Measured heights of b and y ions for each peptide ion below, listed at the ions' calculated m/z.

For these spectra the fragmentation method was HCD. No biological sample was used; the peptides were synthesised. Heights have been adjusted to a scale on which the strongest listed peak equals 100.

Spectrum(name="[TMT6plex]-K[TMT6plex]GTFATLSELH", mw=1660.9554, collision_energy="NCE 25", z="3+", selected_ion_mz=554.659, peaks=[
    (156.0768, 95, "y1"),
    (269.1608, 25, "y2"),
    (294.2177, 1, "b1^2"),
    (373.2523, 2, "b3^2"),
    (398.2034, 1, "y3"),
    (446.7865, 3, "b4^2"),
    (482.3050, 4, "b5^2"),
    (485.2354, 2, "y4"),
    (532.8289, 9, "b6^2"),
    (589.3709, 17, "b7^2"),
    (632.8869, 15, "b8^2"),
    (697.4082, 100, "b9^2"),
    (753.9503, 61, "b10^2")
])

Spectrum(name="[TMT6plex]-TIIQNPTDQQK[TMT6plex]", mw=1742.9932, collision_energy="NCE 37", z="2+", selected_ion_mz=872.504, peaks=[
    (331.2179, 91, "b1"),
    (376.2757, 42, "y1"),
    (444.3019, 100, "b2"),
    (473.2638, 2, "y6^2"),
    (504.3343, 23, "y2"),
    (557.3860, 59, "b3"),
    (632.3929, 56, "y3"),
    (685.4446, 49, "b4"),
    (747.4199, 15, "y4"),
    (799.4875, 36, "b5"),
    (848.4675, 6, "y5"),
    (896.5403, 1, "b6"),
    (945.5203, 56, "y6"),
    (997.5880, 2, "b7"),
    (1059.5632, 17, "y7"),
    (1112.6149, 12, "b8"),
    (1187.6218, 7, "y8"),
    (1240.6735, 3, "b9"),
    (1300.7058, 6, "y9"),
    (1368.7321, 2, "b10"),
    (1413.7899, 3, "y10")
])

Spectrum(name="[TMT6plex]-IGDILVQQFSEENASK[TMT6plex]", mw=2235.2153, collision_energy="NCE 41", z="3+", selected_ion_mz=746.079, peaks=[
    (343.2543, 19, "b1"),
    (376.2757, 48, "y1"),
    (400.2757, 5, "b2"),
    (463.3078, 46, "y2"),
    (515.3027, 74, "b3"),
    (534.3448, 23, "y3"),
    (628.3867, 68, "b4"),
    (648.3878, 21, "y4"),
    (741.4708, 100, "b5"),
    (777.4304, 13, "y5"),
    (840.5392, 38, "b6"),
    (906.4730, 6, "y6"),
    (968.5978, 16, "b7"),
    (993.5050, 8, "y7"),
    (1096.6564, 6, "b8"),
    (1140.5735, 5, "y8")
])

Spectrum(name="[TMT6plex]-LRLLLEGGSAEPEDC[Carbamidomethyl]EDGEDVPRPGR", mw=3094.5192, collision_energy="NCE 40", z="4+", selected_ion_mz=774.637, peaks=[
    (175.1190, 21, "y1"),
    (250.1813, 9, "b2^2"),
    (291.6772, 29, "y5^2"),
    (306.7234, 3, "b3^2"),
    (329.1932, 41, "y3"),
    (341.2114, 100, "y6^2"),
    (343.2543, 8, "b1"),
    (363.2654, 4, "b4^2"),
    (398.7249, 14, "y7^2"),
    (419.8074, 7, "b5^2"),
    (484.3287, 15, "b6^2"),
    (491.7569, 66, "y9^2"),
    (499.3554, 5, "b2"),
    (512.8395, 6, "b7^2"),
    (541.3502, 16, "b8^2"),
    (549.2703, 11, "y10^2"),
    (576.5812, 4, "y15^3"),
    (582.3470, 17, "y5"),
    (584.8662, 42, "b9^2"),
    (613.7916, 4, "y11^2"),
    (620.3848, 33, "b10^2"),
    (681.4155, 21, "y6"),
    (684.9061, 64, "b11^2"),
    (693.8069, 29, "y12^2"),
    (733.4324, 6, "b12^2"),
    (751.3204, 14, "y13^2"),
    (796.4424, 5, "y7"),
    (797.9537, 3, "b13^2"),
    (815.8417, 7, "y14^2"),
    (838.6076, 5, "b5"),
    (864.3681, 20, "y15^2"),
    (967.6501, 9, "b6"),
    (974.4764, 2, "b25^3"),
    (982.5065, 10, "y9"),
    (1024.6716, 2, "b7"),
    (1057.5173, 4, "b17^2"),
    (1064.9454, 3, "y20^2"),
    (1081.6931, 5, "b8"),
    (1168.7251, 7, "b9"),
    (1239.7622, 7, "b10"),
    (1368.8048, 19, "b11")
])

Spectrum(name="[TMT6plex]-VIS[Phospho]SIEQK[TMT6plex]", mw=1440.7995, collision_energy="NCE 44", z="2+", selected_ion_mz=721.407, peaks=[
    (329.2386, 100, "b1"),
    (376.2757, 45, "y1"),
    (442.3227, 23, "b2"),
    (504.3343, 30, "y2"),
    (633.3769, 21, "y3"),
    (746.4610, 4, "y4"),
    (833.4930, 5, "y5")
])

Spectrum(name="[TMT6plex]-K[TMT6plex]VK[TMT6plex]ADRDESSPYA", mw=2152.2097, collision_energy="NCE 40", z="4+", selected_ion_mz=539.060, peaks=[
    (253.1183, 5, "y2"),
    (294.2177, 2, "b1^2"),
    (343.7519, 2, "b2^2"),
    (350.1711, 6, "y3"),
    (410.6110, 10, "b5^3"),
    (462.6447, 4, "b6^3"),
    (500.9870, 17, "b7^3"),
    (544.0012, 19, "b8^3"),
    (573.0119, 40, "b9^3"),
    (602.0226, 100, "b10^3"),
    (615.4129, 20, "b5^2"),
    (634.3735, 7, "b11^3"),
    (688.7280, 3, "b12^3"),
    (859.0142, 3, "b9^2")
])

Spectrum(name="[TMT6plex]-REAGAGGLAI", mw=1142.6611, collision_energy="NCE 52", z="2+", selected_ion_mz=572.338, peaks=[
    (132.1019, 100, "y1"),
    (203.1390, 31, "y2"),
    (357.7084, 23, "b5^2"),
    (386.2192, 71, "b6^2"),
    (386.2713, 28, "b1"),
    (414.7299, 48, "b7^2"),
    (515.3139, 10, "b2"),
    (586.3510, 5, "b3"),
    (643.3725, 15, "b4"),
    (714.4096, 8, "b5"),
    (771.4311, 33, "b6"),
    (828.4525, 45, "b7"),
    (941.5366, 3, "b8")
])

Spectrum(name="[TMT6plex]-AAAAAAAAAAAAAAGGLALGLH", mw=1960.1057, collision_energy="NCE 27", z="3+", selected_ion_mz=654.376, peaks=[
    (156.0768, 30, "y1"),
    (269.1608, 4, "y2"),
    (326.1823, 31, "y3"),
    (439.2664, 19, "y4"),
    (510.3035, 22, "y5"),
    (623.3875, 11, "y6"),
    (656.3929, 7, "b6"),
    (680.4090, 35, "y7"),
    (727.4300, 11, "b7"),
    (737.4304, 100, "y8"),
    (798.4671, 7, "b8"),
    (808.4676, 63, "y9"),
    (869.5042, 7, "b9"),
    (879.5047, 52, "y10"),
    (940.5413, 4, "b10"),
    (950.5418, 39, "y11"),
    (1021.5789, 24, "y12"),
    (1092.6160, 15, "y13"),
    (1163.6531, 6, "y14")
])

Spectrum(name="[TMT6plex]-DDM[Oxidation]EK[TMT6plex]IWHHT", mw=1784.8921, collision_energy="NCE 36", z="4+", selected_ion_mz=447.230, peaks=[
    (120.0655, 5, "y1"),
    (257.1244, 47, "y2"),
    (290.6350, 2, "y4^2"),
    (345.1971, 15, "b1"),
    (347.1770, 1, "y5^2"),
    (394.1833, 19, "y3"),
    (460.2241, 100, "b2"),
    (525.8060, 10, "y6^2"),
    (547.2836, 34, "b5^2"),
    (580.2626, 12, "y4"),
    (590.3273, 6, "y7^2"),
    (603.8257, 6, "b6^2"),
    (607.2595, 31, "b3"),
    (693.3467, 9, "y5"),
    (696.8653, 2, "b7^2"),
    (736.3021, 2, "b4"),
    (765.3948, 2, "b8^2")
])

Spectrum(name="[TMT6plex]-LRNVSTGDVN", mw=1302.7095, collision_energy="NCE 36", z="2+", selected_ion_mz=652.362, peaks=[
    (133.0608, 8, "y1"),
    (232.1292, 2, "y2"),
    (450.7769, 1, "b6^2"),
    (479.2876, 2, "b7^2"),
    (499.3554, 1, "b2"),
    (536.8011, 100, "b8^2"),
    (586.3353, 7, "b9^2"),
    (712.4667, 1, "b4"),
    (799.4988, 1, "b5"),
    (957.5679, 2, "b7"),
    (1072.5948, 22, "b8"),
    (1171.6632, 1, "b9")
])

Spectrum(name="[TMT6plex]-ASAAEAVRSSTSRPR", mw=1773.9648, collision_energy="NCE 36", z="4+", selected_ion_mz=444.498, peaks=[
    (175.1190, 45, "y1"),
    (214.6400, 4, "y3^2"),
    (258.1561, 8, "y4^2"),
    (272.1717, 29, "y2"),
    (301.2073, 16, "b1"),
    (308.6799, 3, "y5^2"),
    (316.1774, 3, "y8^3"),
    (352.1959, 8, "y6^2"),
    (372.8793, 65, "y10^3"),
    (388.2393, 48, "b2"),
    (395.7119, 20, "y7^2"),
    (415.8935, 4, "y11^3"),
    (439.5725, 4, "y12^3"),
    (459.2765, 100, "b3"),
    (463.2515, 7, "y13^3"),
    (492.2622, 33, "y14^3"),
    (493.2850, 11, "b8^2"),
    (501.9407, 5, "b13^3"),
    (523.2967, 9, "y9^2"),
    (530.3136, 78, "b4"),
    (534.2917, 7, "b14^3"),
    (536.8011, 5, "b9^2"),
    (558.8152, 13, "y10^2"),
    (580.3171, 11, "b10^2"),
    (623.3365, 14, "y11^2"),
    (658.8551, 18, "y12^2"),
    (659.3562, 66, "b5"),
    (674.3569, 7, "b12^2"),
    (694.3737, 21, "y13^2"),
    (730.3933, 28, "b6"),
    (737.8896, 45, "y14^2"),
    (790.4166, 7, "y7")
])